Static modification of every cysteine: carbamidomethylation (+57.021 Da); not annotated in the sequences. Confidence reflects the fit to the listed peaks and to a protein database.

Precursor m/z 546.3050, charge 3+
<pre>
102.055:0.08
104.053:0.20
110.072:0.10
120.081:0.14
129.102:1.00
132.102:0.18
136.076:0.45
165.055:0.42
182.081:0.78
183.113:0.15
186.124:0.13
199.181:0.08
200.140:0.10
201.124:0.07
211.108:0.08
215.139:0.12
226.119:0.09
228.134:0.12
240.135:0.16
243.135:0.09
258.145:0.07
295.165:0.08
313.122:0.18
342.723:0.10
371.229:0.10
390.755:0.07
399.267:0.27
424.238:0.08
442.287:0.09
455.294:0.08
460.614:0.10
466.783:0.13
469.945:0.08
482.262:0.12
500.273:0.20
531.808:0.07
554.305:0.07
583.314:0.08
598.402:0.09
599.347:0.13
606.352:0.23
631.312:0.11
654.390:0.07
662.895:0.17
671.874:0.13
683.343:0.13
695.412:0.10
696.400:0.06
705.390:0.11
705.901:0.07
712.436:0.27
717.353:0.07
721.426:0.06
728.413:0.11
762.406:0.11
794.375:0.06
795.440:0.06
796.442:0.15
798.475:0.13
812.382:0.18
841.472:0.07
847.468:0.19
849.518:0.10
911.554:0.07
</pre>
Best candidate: LNKKDLLEEKIMY
Reliability: 0.99
Alternative assignments: none
Modified residues: none
Molecular formula: C74H125N17O22S
Monoisotopic mass: 1635.8906 Da
Cleavages seen: 10 of 12
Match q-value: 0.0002
Neutral mass: 1635.893 Da
Order not fixed by the main ion series: K3-D5
Peak labels: imm(E) (102.055), imm(M) (104.053), imm(Y) (136.076), y1 (182.081), a2 (200.140), b2-NH3 (211.108), b2 (228.134), y2 (313.122), internal-EKI (371.229), internal-LEEK (500.273), y4 (554.305), b5 (599.347), b10 2+ (606.352), b11 2+ (662.895), y5 (683.343), b6-NH3 (695.412), y11 2+ (705.390), b6 (712.436), b12 2+ (728.413), y12 2+ (762.406), y6-H2O (794.375), y6 (812.382)

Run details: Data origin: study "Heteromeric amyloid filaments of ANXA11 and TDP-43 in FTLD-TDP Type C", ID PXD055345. Sampled organism(s): Homo sapiens. Sample conditions: material: prefrontal cortex, sarkosyl-insoluble filament extract; clinical group: FTLD-TDP type C; extract: sarkosyl-insoluble, chymotrypsin digest; fraction: 3. The proteins were cleaved with chymotrypsin. Mass spectrometer: Q Exactive Plus. Fragmentation method: HCD.